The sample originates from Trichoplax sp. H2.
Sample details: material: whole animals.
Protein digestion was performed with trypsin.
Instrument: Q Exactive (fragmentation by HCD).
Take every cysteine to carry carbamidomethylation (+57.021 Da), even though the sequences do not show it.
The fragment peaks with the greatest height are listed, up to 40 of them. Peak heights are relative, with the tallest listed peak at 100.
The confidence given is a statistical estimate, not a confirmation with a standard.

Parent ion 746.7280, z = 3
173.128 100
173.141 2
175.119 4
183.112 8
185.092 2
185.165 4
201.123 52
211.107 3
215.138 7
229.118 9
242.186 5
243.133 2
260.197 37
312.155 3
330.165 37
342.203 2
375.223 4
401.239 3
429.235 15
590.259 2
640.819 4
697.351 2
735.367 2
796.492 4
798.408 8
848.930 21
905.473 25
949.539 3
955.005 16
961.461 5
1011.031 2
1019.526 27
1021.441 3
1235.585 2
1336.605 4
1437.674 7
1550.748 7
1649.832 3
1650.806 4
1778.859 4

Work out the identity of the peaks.
260.197 [y2 +IK], 375.223 [y3 +D], 735.367 [y6 +SCL], 961.461 [y8 +PE], 640.819 [y10(2+) +YR], 697.351 [y11(2+) +L], 798.408 [y13(2+) +TT], 848.930 [y14(2+) +T], 905.473 [y15(2+) +I], 955.005 [y16(2+) +V], 1019.526 [y17(2+) +E], 201.123 [b2 +SI], 330.165 [b3 +E], 429.235 [b4 +V], 242.186 [y2-H2O], 183.112 [b2-H2O], 312.155 [b3-H2O], 173.128 [a2], 401.239 [a4], 211.107 [internal EV-H2O], 215.138 [internal IT], 229.118 [internal EV], 243.133 [internal IE], 342.203 [internal IEV]

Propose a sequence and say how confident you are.
SIEVITTTLYRPESCLDIK
Chance of being right: 99%
Not ruled out: -

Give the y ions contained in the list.
y2, y3, y6, y8, y10, y11, y13, y14, y15, y16 and y17.